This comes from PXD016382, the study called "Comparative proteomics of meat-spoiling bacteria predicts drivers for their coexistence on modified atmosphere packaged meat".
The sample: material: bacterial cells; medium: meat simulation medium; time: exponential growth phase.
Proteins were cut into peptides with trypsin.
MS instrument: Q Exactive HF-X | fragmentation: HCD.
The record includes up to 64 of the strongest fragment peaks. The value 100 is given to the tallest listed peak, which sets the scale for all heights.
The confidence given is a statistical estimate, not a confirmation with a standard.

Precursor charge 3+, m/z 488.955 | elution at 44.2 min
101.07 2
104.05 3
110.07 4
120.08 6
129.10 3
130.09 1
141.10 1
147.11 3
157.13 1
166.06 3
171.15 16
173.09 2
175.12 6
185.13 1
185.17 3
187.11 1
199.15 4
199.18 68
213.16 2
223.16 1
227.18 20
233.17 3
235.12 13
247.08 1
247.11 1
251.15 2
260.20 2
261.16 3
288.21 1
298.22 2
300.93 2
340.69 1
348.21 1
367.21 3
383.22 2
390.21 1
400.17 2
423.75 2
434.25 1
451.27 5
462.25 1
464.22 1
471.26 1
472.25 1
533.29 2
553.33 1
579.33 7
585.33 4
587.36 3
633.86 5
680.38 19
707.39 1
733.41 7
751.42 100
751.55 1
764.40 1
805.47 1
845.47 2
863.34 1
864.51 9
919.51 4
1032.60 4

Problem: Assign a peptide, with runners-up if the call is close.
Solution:
  VVPHINAFAQQIK (99%)

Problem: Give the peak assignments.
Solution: 101.07 [immonium Q] | 110.07 [immonium H] | 120.08 [immonium F] | 129.10 [y1-H2O] | 130.09 [y1-NH3] | 147.11 [y1] | 171.15 [a2] | 199.15 [b2] | 260.20 [y2] | 585.33 [y10²⁺] | 587.36 [y5] | 633.86 [y11²⁺] | 805.47 [y7] | 919.51 [y8] | 1032.60 [y9]
Likely also present: LIATQYLR/2 at m/z 489.30, with 175.12 [y1] | 227.18 [b2] | 288.21 [y2] | 298.22 [b3] | 451.27 [y3] | 579.33 [y4] | 680.38 [y5] | 751.42 [y6] | 864.51 [y7]